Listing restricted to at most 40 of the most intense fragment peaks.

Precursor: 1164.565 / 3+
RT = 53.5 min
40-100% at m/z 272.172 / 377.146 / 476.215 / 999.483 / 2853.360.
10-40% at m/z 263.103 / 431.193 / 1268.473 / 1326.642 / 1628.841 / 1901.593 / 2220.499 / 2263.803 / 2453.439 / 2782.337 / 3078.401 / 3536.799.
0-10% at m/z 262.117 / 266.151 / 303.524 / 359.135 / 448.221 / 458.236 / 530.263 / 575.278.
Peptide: DFNVVAYNQTM(ox)QQIAASNRPIDVNSNSPEPR
Confidence in the match: possible, 60%
Measured neutral mass: 3490.673 Da
Fragment assignments: 272.172 y2, 999.483 y9, 263.103 b2, 377.146 b3, 476.215 b4, 575.278 b5, 2782.337 y25-CH4SO, 359.135 b3-H2O, 448.221 a4, 262.117 internal FN

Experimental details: The sample is from Schistosoma mansoni. Recorded for this sample: material: esophageal fragment; time: adult, 45 days after mouse infection. Protease used: trypsin.